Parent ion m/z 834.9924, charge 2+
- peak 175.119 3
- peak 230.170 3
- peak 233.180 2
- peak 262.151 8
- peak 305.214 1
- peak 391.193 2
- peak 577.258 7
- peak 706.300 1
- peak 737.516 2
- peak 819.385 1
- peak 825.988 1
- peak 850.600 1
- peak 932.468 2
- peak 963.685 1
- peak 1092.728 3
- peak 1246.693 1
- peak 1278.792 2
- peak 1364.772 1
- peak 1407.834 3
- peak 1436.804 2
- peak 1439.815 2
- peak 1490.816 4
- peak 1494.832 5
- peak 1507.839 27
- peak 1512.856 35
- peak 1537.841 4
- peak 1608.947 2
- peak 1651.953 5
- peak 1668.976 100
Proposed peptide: [+304.2071]-K[+304.2071]LLEGEESR
P(correct): 99%
Mods: a TMTpro tag on the N-terminus and a TMTpro tag on K1; Chemical formula: C60[13C]14H127N15[15N]4O23; Calculated monoisotopic mass: 1667.9703 Da; Matched intensity: 60%; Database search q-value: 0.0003; Order not fixed by the main ion series: G5-E6
Fragment ions: y1 175.12; y2 262.15; y3 391.19; y5 577.26; y6 706.30; y7 819.39; y8 932.47; b1 737.52; b2 850.60; b3 963.69; b4 1092.73; b6 1278.79; b7 1407.83; prec-H2O^2 825.99; prec 1668.98; whole tag 305.21

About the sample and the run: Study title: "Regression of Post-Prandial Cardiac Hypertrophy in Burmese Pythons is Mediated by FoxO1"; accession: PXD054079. This one is from Python bivittatus. Experimental condition: material: heart ventricle tissue; mixed: pooled feeding timepoints (TMT multiplex). The protein sample was treated with trypsin for digestion. Data acquired on Q Exactive HF-X. Peaks come from MaxQuant's processed lists, in which most multiply charged fragments are given as 1+.